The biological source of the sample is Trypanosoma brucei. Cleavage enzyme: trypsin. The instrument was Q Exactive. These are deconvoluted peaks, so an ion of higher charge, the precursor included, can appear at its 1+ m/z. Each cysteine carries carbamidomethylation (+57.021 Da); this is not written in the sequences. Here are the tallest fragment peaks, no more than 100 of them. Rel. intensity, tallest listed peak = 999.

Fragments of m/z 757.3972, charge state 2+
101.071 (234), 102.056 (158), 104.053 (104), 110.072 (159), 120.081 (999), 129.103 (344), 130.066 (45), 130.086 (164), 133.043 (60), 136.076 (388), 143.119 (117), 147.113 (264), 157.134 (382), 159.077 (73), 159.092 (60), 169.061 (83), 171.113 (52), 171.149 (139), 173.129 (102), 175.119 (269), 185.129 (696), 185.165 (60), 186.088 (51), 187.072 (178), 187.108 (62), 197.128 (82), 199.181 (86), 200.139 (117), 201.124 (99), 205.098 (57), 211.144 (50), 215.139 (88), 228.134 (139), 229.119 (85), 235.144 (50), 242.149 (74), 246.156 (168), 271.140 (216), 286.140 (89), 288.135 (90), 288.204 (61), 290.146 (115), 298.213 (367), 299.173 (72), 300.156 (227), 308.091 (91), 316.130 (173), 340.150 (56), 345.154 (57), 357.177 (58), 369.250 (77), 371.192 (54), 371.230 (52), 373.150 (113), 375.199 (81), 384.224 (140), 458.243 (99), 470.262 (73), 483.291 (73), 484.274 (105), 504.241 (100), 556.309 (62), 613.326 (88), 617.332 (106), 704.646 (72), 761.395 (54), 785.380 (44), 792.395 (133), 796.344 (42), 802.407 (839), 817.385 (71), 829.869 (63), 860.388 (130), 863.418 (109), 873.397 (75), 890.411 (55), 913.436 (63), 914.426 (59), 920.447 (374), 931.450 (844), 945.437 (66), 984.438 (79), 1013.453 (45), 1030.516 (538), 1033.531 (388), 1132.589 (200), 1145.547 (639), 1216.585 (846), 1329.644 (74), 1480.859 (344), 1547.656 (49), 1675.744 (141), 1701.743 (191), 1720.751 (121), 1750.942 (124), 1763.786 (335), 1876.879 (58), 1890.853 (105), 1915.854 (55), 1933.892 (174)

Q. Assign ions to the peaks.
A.
175.119  y1
246.156  y2
375.199  y3
504.241  y4
617.332  y5
802.407  y7
931.450  y8
1030.516  y9
1145.547  y10
1216.585  y11
185.129  b2
298.213  b3
369.250  b4
484.274  b5
785.380  y7-NH3
913.436  y8-H2O
914.426  y8-NH3
157.134  a2
286.140  int ADV
299.173  int GQL
300.156  int IAD
371.192  int QLE
101.071  immonium Q
102.056  immonium E

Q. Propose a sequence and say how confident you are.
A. ALIADVEGQLEEAR [0.99]

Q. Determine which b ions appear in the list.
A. b2, b3, b4 and b5.

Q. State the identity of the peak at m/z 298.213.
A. The ion observed at m/z 298.213 is b3. It represents the first 3 residues (ALI), charge 1+.

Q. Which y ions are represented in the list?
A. y1, y2, y3, y4, y5, y7, y8, y9, y10 and y11.